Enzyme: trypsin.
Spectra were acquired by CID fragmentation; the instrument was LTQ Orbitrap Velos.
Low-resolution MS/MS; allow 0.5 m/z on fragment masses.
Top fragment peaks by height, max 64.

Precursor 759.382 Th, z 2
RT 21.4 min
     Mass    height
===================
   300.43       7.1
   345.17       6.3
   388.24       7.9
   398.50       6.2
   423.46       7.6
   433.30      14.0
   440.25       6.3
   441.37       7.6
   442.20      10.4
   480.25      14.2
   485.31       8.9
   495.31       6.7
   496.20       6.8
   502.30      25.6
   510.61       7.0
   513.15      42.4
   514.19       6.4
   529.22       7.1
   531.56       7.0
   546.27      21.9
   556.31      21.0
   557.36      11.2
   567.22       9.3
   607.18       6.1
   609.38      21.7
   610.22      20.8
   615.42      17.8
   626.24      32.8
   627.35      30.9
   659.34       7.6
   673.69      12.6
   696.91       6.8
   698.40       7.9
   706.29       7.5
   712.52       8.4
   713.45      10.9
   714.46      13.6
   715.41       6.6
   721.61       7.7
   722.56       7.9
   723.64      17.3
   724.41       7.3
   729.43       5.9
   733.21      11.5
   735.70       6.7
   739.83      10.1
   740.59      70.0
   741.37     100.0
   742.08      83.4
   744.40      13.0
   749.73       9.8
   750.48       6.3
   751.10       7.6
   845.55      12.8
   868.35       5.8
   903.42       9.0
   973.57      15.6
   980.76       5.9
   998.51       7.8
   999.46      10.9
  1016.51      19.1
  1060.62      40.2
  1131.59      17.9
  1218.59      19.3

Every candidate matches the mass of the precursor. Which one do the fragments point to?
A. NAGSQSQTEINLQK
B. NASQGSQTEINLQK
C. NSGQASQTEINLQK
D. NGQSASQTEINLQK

D fits best. Matching b and y ions: 11 for A, 11 for B, 13 for C and 15 for D.

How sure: secure
Marked peaks: 1060.62 y9, 502.30 y4, 1218.59 y11, 1016.51 b10, 1131.59 y10, 615.42 y5, 973.57 y8, 744.40 y6, 845.55 y7, 999.46 b10-NH3, 903.42 b9, 485.31 y4-NH3, 388.24 y3, 998.51 b10-H2O, 423.46 y7 2+, 440.25 b5-H2O